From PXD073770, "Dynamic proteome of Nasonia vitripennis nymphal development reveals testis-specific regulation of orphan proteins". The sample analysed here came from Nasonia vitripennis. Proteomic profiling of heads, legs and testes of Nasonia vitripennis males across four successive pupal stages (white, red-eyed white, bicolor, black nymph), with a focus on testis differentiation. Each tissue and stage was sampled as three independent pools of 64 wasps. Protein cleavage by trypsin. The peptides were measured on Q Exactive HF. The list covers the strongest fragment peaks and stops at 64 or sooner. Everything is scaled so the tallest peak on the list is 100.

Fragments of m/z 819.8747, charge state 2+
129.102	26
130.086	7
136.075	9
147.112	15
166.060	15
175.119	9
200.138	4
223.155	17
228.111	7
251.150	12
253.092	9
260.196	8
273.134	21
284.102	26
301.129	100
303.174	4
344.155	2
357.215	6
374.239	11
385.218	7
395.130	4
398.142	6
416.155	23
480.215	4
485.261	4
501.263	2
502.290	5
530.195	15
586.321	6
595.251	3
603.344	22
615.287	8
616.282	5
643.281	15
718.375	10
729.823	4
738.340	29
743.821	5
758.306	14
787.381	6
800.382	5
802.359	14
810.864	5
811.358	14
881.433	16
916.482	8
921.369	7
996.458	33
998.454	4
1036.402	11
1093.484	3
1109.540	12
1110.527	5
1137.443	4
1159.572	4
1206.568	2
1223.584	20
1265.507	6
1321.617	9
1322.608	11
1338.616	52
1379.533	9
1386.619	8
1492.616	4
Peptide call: YHDNIDYDTQNIK
ID confidence: 0.99
Modified residues: none | Chemical formula: C71H103N19O26 | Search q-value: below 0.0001 | From protein: CUB domain-containing protein (100123346, A0A7M7G9Y2) | Location: 163-175 | Taxon: Nasonia vitripennis | Measured neutral mass: 1637.735 Da | Residues whose order the peaks leave open: none
Explained peaks: 147.112 y1; 260.196 y2; 374.239 y3; 603.344 y5; 718.375 y6; 881.433 y7; 996.458 y8; 1109.540 y9; 1223.584 y10; 1338.616 y11; 738.340 y12 2+; 301.129 b2; 416.155 b3; 530.195 b4; 643.281 b5; 758.306 b6; 921.369 b7; 1036.402 b8; 1137.443 b9; 1265.507 b10; 1379.533 b11; 1492.616 b12; 129.102 y1-H2O; 130.086 y1-NH3; 357.215 y3-NH3; 586.321 y5-NH3; 1206.568 y10-NH3; 729.823 y12-NH3 2+; 398.142 b3-H2O; 273.134 a2; 615.287 a5; 810.864 parent-H2O 2+; 811.358 parent-NH3 2+; 253.092 internal HD; 344.155 internal TQN; 480.215 internal HDNI; 136.075 immonium Y